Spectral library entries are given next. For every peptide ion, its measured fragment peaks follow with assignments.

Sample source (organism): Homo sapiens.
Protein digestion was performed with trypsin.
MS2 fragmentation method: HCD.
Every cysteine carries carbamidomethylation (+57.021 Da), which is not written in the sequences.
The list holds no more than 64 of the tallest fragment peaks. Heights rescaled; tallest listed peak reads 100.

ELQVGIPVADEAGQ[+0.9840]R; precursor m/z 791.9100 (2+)
120.081  7
129.102  11
130.086  5
133.044  4
136.076  12
138.055  4
143.118  4 [internal-GI-CO]
147.113  5
167.082  4
169.098  4
171.114  4 [internal-GI]
175.120  6 [y1]
183.114  4
185.093  14
185.128  7
187.072  4 [internal-AD]
197.130  15 [internal-PV]
200.140  4
201.125  17
203.103  5
215.140  14 [a2]
216.099  4
225.124  18 [b2-H2O]
226.120  4
227.104  5
229.120  12
231.097  4
241.083  12
242.151  20 [internal-LQ]
243.134  10 [b2]
259.094  5
285.155  4 [internal-QVG]
299.138  4
314.138  4
332.197  13
347.231  4
353.183  25 [b3-H2O]
353.221  6
371.194  16 [b3]
380.232  4
381.213  5
400.220  4
414.237  6
432.219  5 [y4]
436.907  4
452.251  7 [b4-H2O]
478.269  6
482.794  3
509.275  12 [b5-H2O]
510.257  4 [b5-NH3]
527.283  6 [b5]
561.266  16 [y5]
629.287  15
742.385  5
747.335  6 [y7]
748.398  5
775.368  5
857.399  5
883.463  4
943.446  100 [y9]
1035.537  4
1113.562  23 [y11]
1212.619  7 [y12]
1346.939  4
How sure: 99%